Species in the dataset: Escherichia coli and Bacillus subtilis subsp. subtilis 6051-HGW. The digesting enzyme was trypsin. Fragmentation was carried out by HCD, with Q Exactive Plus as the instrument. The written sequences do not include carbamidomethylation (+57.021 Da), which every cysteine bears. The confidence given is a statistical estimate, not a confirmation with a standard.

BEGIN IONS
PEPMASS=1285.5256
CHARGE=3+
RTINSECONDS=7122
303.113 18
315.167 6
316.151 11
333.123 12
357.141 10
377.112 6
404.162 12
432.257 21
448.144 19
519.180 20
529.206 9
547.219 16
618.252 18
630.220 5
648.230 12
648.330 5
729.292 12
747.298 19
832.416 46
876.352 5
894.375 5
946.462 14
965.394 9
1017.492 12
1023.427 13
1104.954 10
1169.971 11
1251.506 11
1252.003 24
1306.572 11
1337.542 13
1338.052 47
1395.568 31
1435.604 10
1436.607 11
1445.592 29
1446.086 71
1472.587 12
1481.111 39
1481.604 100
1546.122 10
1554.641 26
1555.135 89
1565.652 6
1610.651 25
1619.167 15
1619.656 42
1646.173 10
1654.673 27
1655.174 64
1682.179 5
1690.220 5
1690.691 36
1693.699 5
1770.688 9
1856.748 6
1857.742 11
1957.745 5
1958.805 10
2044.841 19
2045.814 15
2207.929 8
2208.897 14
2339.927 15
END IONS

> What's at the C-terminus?
It is lysine (K).

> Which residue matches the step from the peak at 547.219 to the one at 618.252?
Peak-to-peak difference 71.033; matches alanine (A), residue mass 71.037.

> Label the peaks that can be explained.
432.26 is y3 +REK, 648.33 is y5 +TD, 832.42 is y7 +PS, 946.46 is y8 +N, 1017.49 is y9 +A, 1306.57 is y11 +CE, 1435.60 is y12 +E, 1693.70 is y14 +EE, 1856.75 is y15 +Y, 2044.84 is y17 +ST, 2207.93 is y18 +Y, 1169.97 is y19 2+ +M, 1251.51 is y20 2+ +Y, 1337.54 is y22 2+ +TA, 1445.59 is y24 2+ +TD, 1481.11 is y25 2+ +A, 1554.64 is y26 2+ +F, 1619.17 is y27 2+ +E, 1654.67 is y28 2+ +A, 1690.22 is y29 2+ +A, 316.15 is b3 +VDT, 547.22 is b5 +CA, 618.25 is b6 +A, 747.30 is b7 +E, 894.38 is b8 +F, 965.39 is b9 +A, 1436.61 is y24-H2O 2+, 1472.59 is y25-NH3 2+, 1546.12 is y26-NH3 2+, 1610.65 is y27-NH3 2+, 1646.17 is y28-NH3 2+, 529.21 is b5-H2O, 729.29 is b7-H2O, 876.35 is b8-H2O, 303.11 is internal-CAA, 333.12 is internal-TCA, 377.11 is internal-DTC, 404.16 is internal-TCAA, 1252.00 is y20 2+ isotope, 1446.09 is y24 2+ isotope, 1481.60 is y25 2+ isotope, 1555.14 is y26 2+ isotope, 1619.66 is y27 2+ isotope, 1655.17 is y28 2+ isotope, 1857.74 is y15 isotope

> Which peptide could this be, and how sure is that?
VDTCAAEFATDTAYMYSTYEEECEANPSTDREK
Estimated probability: 99%

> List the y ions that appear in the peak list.
y3, y5, y7, y8, y9, y11, y12, y14, y15, y17, y18, y19, y20, y22, y24, y25, y26, y27, y28 and y29.